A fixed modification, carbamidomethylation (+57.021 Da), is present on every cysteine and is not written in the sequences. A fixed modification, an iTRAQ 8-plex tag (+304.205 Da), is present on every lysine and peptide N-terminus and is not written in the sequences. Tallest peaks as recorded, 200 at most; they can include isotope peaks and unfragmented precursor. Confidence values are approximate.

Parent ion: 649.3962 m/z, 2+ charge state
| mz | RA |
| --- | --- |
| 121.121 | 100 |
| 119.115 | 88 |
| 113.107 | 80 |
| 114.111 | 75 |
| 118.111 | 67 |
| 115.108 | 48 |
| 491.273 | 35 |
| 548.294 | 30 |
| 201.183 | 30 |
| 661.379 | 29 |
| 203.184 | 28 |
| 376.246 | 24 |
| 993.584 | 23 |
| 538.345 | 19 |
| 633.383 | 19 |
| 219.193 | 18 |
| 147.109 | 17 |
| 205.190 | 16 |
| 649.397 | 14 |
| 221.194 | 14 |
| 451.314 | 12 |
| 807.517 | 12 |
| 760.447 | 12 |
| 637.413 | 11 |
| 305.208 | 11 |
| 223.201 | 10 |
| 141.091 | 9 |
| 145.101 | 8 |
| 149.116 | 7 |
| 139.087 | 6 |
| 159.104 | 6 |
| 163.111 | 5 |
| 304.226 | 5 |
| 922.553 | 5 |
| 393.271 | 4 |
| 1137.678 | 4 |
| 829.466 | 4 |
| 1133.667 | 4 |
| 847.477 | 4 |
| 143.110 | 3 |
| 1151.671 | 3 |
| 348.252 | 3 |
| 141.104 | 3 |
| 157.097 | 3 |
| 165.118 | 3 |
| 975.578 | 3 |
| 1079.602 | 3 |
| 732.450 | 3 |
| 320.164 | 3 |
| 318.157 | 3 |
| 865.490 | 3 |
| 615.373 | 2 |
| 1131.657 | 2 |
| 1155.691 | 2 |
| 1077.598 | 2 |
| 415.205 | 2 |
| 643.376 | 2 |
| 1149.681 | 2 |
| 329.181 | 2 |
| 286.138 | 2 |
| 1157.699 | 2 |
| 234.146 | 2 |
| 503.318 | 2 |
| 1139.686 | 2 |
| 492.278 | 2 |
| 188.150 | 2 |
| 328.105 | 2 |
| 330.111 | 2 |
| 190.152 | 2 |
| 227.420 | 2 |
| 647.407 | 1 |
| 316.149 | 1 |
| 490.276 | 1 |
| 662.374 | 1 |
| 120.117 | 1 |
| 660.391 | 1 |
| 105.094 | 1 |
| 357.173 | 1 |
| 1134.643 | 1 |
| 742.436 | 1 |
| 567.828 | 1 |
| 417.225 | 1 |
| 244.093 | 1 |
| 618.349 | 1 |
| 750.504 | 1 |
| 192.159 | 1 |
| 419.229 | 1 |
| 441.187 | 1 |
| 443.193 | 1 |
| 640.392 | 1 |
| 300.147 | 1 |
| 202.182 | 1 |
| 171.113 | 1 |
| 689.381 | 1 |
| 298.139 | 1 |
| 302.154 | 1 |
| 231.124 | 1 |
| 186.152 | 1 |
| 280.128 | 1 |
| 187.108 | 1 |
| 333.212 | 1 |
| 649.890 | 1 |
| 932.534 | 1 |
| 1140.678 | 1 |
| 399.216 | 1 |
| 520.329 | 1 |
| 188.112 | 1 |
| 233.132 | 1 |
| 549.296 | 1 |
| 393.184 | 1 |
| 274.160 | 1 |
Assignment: ADGIVSK (prob. 99%)
Molecular formula: C43[13C]14H100N14[15N]2O17
Theoretical neutral mass: 1296.7863 Da
Mass error: -6.5 ppm
Cleavages seen: 6 of 6
Observed mass: 1296.778 Da
Interpreted peaks:
ion	m/z
reporter ion	113.107
reporter ion	114.111
reporter ion	115.108
reporter ion	118.111
reporter ion	119.115
reporter ion	120.117
reporter ion	121.121
int(DGI)	286.138
intact tag	305.208
a1	348.252
b1	376.246
y1	451.314
b2	491.273
b2 iso1	492.278
y2	538.345
b3	548.294
b3 iso1	549.296
a4	633.383
y3	637.413
precursor-18^2	640.392
precursor^2	649.397
b4	661.379
a5	732.450
b5-18	742.436
y4	750.504
b5	760.447
y5	807.517
b6-18	829.466
b6	847.477

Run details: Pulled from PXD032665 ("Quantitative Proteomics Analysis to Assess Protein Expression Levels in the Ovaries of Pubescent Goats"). The origin of the sample is Capra hircus. The sample: strain: Anhui white goat; material: ovary; itraq mix: prepubertal and pubertal ovaries. Proteins were digested with trypsin. Measurements were performed with Q Exactive HF as the instrument.